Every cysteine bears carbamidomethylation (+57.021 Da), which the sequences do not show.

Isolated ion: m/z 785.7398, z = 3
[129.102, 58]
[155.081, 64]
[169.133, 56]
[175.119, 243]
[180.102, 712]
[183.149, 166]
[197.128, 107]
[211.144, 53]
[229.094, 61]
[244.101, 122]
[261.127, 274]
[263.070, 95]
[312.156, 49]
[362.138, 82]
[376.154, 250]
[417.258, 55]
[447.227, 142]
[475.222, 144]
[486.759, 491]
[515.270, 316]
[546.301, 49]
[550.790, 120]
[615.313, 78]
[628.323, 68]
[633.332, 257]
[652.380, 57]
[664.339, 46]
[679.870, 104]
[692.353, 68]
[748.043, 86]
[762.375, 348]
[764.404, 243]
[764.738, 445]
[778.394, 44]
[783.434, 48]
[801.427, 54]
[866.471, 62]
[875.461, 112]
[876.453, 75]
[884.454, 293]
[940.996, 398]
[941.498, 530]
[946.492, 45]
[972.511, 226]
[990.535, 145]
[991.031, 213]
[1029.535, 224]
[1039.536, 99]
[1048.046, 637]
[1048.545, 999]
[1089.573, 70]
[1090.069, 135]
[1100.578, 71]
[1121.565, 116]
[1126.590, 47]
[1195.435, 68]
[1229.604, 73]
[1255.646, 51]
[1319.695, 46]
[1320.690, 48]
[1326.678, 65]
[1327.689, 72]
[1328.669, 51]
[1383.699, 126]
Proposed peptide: IM[+15.9949]DVLGRPIDEAGPIESENKR (confident, 99%)
Modified residues: oxidation on M2
Precursor neutral mass: 2354.198 Da
Residues whose order the peaks leave open: G6-R7, P8-D10, N19-K20
Annotation:
[129.102, 58] none
[155.081, 64] internal GP
[169.133, 56] none
[175.119, 243] y1
[180.102, 712] none
[183.149, 166] internal PI-CO
[197.128, 107] b2-CH4SO
[211.144, 53] internal PI
[229.094, 61] none
[244.101, 122] none
[261.127, 274] b2
[263.070, 95] internal M[+15.9949]D
[312.156, 49] b3-CH4SO
[362.138, 82] internal M[+15.9949]DV
[376.154, 250] b3
[417.258, 55] y3
[447.227, 142] a4
[475.222, 144] b4
[486.759, 491] y8++
[515.270, 316] y9++
[546.301, 49] y4
[550.790, 120] y10++
[615.313, 78] y11++
[628.323, 68] b11++
[633.332, 257] y5
[652.380, 57] none
[664.339, 46] none
[679.870, 104] none
[692.353, 68] b13++
[748.043, 86] y20+++
[762.375, 348] y6
[764.404, 243] precursor-CH4SO+++
[764.738, 445] precursor-CH4SO+++ M+1
[778.394, 44] none
[783.434, 48] none
[801.427, 54] b7
[866.471, 62] none
[875.461, 112] y7
[876.453, 75] none
[884.454, 293] y16++
[940.996, 398] y17++
[941.498, 530] y17++ M+1
[946.492, 45] none
[972.511, 226] y8
[990.535, 145] y18++
[991.031, 213] y18++ M+1
[1029.535, 224] y9
[1039.536, 99] y19-NH3++
[1048.046, 637] y19++
[1048.545, 999] y19++ M+1
[1089.573, 70] none
[1090.069, 135] none
[1100.578, 71] y10
[1121.565, 116] y20++
[1126.590, 47] b10
[1195.435, 68] none
[1229.604, 73] y11
[1255.646, 51] b11
[1319.695, 46] b13-CH4SO
[1320.690, 48] b13-CH4SO M+1
[1326.678, 65] b12
[1327.689, 72] b12 M+1
[1328.669, 51] none
[1383.699, 126] b13

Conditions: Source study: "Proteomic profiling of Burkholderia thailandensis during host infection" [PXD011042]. Species in the dataset: Homo sapiens and Burkholderia thailandensis. The study applies BONCAT labelling (azidonorleucine incorporated through an engineered methionyl-tRNA synthetase, then biotin click chemistry and streptavidin enrichment) to Burkholderia thailandensis. It profiles the bacterial proteome during infection of A549 human lung epithelial cells and compares it with bacterial monoculture in LB. Input lysates and enriched eluates were analysed, with three biological replicates per condition for the quantitative comparison. Proteins were proteolysed with trypsin. The mass spectrometer was Q Exactive.